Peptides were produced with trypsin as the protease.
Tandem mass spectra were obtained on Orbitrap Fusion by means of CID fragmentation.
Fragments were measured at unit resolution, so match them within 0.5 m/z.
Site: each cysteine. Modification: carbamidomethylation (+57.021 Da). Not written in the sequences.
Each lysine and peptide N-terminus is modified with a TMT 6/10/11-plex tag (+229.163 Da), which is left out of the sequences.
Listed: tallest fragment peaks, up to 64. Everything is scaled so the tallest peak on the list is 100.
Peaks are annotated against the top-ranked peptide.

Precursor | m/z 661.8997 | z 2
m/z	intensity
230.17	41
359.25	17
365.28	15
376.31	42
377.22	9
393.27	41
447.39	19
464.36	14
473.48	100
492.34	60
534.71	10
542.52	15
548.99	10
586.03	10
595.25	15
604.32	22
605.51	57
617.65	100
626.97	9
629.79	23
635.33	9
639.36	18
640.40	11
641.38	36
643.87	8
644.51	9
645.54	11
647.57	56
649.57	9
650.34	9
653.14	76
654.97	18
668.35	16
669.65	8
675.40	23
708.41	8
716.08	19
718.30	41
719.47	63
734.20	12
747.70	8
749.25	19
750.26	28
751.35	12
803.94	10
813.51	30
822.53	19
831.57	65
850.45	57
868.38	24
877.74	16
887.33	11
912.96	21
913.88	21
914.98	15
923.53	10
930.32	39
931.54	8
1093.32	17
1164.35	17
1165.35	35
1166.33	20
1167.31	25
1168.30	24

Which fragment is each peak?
{"359.25": "y1-NH3", "365.28": "a1", "376.31": "y1", "377.22": "y1+i", "393.27": "b1", "464.36": "a2", "473.48": "y2", "492.34": "b2", "604.32": "y3", "605.51": "b3", "653.14": "prec-H2O^2", "718.30": "y4", "719.47": "b4", "822.53": "a5", "831.57": "y5", "850.45": "b5"}

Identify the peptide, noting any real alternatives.
* YVINMPK | almost certain

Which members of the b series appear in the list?
b1, b2, b3, b4 and b5.

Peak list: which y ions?
y1, y2, y3, y4 and y5.

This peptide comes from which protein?
Uncharacterized protein C19orf47 (C19orf47, Q8N9M1), residues 211 to 217.